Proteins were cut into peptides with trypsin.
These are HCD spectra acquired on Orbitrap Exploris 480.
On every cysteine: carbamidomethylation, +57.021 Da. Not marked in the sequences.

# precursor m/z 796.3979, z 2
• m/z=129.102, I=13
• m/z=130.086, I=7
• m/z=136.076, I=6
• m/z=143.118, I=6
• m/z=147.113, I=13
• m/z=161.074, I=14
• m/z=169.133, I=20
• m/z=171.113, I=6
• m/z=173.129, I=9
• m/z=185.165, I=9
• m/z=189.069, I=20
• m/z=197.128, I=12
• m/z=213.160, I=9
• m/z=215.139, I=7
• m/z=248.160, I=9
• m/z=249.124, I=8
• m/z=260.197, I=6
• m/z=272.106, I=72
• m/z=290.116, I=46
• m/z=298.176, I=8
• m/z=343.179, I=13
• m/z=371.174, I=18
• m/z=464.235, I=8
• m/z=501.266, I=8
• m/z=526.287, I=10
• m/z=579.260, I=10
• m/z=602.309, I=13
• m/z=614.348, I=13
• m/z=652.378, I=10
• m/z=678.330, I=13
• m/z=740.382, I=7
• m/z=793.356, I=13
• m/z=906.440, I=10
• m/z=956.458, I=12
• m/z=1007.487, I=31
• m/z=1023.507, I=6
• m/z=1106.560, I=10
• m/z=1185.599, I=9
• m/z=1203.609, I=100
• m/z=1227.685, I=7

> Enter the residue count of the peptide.
15 amino acid residues.

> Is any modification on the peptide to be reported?
No modification to report.

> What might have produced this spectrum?
GMTVPVTLDVDTDTK
Confidence: 99%

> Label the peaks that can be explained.
1203.609 is y11, 272.106 is b3-H2O, 290.116 is b3, 1007.487 is y9, 169.133 is internal-VP-CO, 189.069 is b2, 371.174 is b4-H2O, 161.074 is a2, 129.102 is y1-H2O, 793.356 is y7, 602.309 is y11++, 147.113 is y1, 678.330 is y6, 197.128 is internal-VP, 906.440 is y8, 526.287 is internal-PVTLD, 579.260 is y5, 1106.560 is y10, 248.160 is y2, 1185.599 is y11-H2O, 298.176 is internal-TVP, 464.235 is y4, 215.139 is internal-TL, 130.086 is y1-NH3

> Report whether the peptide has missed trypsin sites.
No.